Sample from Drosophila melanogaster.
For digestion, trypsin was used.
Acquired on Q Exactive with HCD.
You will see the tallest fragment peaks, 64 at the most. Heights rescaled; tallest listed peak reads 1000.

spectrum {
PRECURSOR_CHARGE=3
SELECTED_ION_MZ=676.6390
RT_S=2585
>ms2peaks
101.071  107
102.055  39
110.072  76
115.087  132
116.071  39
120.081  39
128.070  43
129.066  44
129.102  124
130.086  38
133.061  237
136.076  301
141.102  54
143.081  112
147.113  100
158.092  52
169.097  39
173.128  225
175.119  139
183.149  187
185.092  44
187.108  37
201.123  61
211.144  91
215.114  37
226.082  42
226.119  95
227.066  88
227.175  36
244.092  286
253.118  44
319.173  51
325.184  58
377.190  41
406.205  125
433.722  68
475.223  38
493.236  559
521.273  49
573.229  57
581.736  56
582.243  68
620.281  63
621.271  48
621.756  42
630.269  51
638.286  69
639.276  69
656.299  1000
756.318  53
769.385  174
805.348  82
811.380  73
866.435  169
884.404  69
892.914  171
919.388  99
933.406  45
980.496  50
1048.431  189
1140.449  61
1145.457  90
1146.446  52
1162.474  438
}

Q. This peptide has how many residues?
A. Residue count: 18.

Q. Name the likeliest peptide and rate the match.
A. DQYGRPSEDNPLYSSSGR (prob. 99%)

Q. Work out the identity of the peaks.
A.
656.299,y6
493.236,y5
1162.474,b10
136.076,imm. Y
244.092,b2
1048.431,b9
183.149,internal-PL-28
769.385,y7
892.914,y16^2
866.435,y8
175.119,y1
406.205,y4
101.071,imm. Q
211.144,internal-PL
1145.457,b10-17
227.066,b2-17
811.380,y15^2
884.404,y16-17^2
639.276,y6-17
638.286,y6-18
582.243,b10^2 13C
433.722,y8^2
620.281,b5
325.184,internal-NPL
573.229,b10-17^2
581.736,b10^2
158.092,y1-17
630.269,b11^2
319.173,y3
933.406,b8
185.092,internal-PS
621.756,b11-17^2
226.082,b2-18
377.190,internal-YGR
102.055,imm. E
475.223,y5-18
215.114,y2-17